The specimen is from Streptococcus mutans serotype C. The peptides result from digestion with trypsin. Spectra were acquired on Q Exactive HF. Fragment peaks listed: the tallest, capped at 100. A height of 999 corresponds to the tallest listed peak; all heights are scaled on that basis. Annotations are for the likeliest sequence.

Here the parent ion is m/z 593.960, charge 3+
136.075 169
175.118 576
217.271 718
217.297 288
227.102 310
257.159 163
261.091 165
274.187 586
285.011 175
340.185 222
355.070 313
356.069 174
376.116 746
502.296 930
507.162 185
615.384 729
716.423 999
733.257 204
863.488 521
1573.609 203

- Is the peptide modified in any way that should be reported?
  No reportable modification.

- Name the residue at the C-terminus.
  Arginine, R.

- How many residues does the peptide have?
  It has 15 residues.

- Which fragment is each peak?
  175.118 y1 +R, 274.187 y2 +V, 502.296 y4 +VE, 615.384 y5 +L, 716.423 y6 +T, 863.488 y7 +F, 261.091 b2 +ME, 376.116 b3 +D, 507.162 b4 +M, 733.257 b6 +PE, 257.159 y2-NH3, 227.102 internal PE, 340.185 internal PEL

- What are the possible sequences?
  MEDMPELAFTLVEVR 99%

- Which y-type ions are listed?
  y1, y2, y4, y5, y6 and y7.

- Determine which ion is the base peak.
  You are looking at y6 at m/z 716.423, which corresponds to the last 6 residues (TLVEVR), charge 1+.